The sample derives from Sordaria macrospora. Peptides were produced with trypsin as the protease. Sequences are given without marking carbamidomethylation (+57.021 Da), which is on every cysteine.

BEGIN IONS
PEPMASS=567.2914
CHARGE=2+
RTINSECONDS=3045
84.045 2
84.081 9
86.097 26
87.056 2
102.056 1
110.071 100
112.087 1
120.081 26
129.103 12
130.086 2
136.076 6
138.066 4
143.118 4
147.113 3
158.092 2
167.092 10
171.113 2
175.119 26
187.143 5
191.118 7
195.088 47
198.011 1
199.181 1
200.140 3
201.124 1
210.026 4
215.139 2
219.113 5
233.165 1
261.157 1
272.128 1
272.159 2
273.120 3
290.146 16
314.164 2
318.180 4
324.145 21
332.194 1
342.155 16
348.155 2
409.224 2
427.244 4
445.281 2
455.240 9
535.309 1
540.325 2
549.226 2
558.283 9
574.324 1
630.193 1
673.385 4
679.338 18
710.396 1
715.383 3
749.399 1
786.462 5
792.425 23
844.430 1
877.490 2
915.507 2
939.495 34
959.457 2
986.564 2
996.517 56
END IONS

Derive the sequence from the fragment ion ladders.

The uncharged mass of the precursor at m/z 567.2914 (2+) is 1132.568 Da.

The y-ion series, read from the C-terminus, with a start of 19.018 (water plus a proton):
y1 175.119: +156.101 = R
y2 290.146: +115.027 = D
y ion 679.338: +389.192 = an open gap
y ion 792.425: +113.087 = L/I
y ion 939.495: +147.070 = F
y ion 996.517: +57.022 = G
From the end of the y ladder to the whole peptide (MH+): 137.06 = H

b ladder (N-terminus first), start = proton (1.007):
b2 195.088: +194.081 = perhaps G + H (order unknown)
b3 342.155: +147.067 = F
b4 455.240: +113.085 = L/I
b6 715.383: +260.143 = perhaps F + L/I (order unknown)
b7 844.430: +129.047 = E
b8 959.457: +115.027 = D
Gap between the last b ion and the whole peptide (MH+, less water): 156.11 = R

That gives HGFL<260.143>EDR; these steps do not settle the rest. Each L may be isoleucine.

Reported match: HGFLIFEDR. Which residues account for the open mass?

Gap 260.143 -> IF (260.152)
Whole peptide: calculated 1132.567 Da, measured 1132.568.

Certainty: 99%
Matched peaks: 110.071 is immonium H, 996.517 is y8, 195.088 is b2, 939.495 is y7, 86.097 is immonium L/I, 120.081 is immonium F, 175.119 is y1, 792.425 is y6, 324.145 is b3-H2O, 679.338 is y5, 342.155 is b3, 290.146 is y2, 167.092 is a2, 455.240 is b4, 558.283 is prec-H2O^2+, 318.180 is internal-GFL, 427.244 is a4, 273.120 is y2-NH3, 715.383 is b6, 959.457 is b8, 549.226 is y4-NH3, 314.164 is a3, 158.092 is y1-NH3, 84.045 is immonium E-H2O, 844.430 is b7, 112.087 is immonium R-NH3, 102.056 is immonium E
Apparently also in the isolation window: FAELVELGQK (2+, m/z 567.31): 147.113 is y1, 219.113 is b2, 332.194 is y3, 348.155 is b3, 673.385 is y6, 915.507 is y8